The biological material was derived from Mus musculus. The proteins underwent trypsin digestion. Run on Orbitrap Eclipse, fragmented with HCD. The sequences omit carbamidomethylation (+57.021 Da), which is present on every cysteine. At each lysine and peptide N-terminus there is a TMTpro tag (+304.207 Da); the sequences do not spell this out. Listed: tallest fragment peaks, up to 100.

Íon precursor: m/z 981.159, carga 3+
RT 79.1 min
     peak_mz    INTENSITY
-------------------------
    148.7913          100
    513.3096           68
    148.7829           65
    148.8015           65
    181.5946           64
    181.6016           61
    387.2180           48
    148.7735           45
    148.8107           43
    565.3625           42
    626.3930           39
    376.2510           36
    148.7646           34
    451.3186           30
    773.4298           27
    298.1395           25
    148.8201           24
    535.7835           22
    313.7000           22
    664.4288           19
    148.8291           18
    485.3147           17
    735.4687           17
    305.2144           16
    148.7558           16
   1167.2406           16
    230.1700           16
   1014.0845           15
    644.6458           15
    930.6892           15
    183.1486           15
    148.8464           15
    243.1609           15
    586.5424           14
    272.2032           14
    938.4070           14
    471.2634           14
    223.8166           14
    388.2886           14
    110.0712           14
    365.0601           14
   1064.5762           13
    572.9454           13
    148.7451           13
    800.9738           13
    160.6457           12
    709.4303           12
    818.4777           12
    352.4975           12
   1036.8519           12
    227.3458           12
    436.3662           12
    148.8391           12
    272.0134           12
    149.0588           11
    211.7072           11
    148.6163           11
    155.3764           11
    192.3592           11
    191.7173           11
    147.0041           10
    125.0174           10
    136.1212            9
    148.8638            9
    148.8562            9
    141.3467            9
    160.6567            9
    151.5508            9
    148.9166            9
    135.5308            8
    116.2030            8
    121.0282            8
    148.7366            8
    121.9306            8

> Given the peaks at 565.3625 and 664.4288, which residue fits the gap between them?
Difference 99.0663, in line with valine (V) (residue mass 99.0684).

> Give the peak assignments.
451.32 y1 +K, 565.36 y2 +N, 664.43 y3 +V, 735.47 y4 +A, 376.25 b1 +A, 513.31 b2 +H, 626.39 b3 +I, 313.70 b3(2+), 773.43 b4 +M(+15.99), 387.22 b4(2+), 471.26 b6(2+) +PA, 535.78 b7(2+) +E, 709.43 b4-CH4SO, 485.31 a2, 298.14 PAE internal, 110.07 immonium H, 305.21 whole tag

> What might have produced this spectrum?
AHIM(+15.99)PAEFSSCPLNSDEAVNK
Confidence: 0.99

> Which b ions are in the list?
b1, b2, b3, b4, b6 and b7.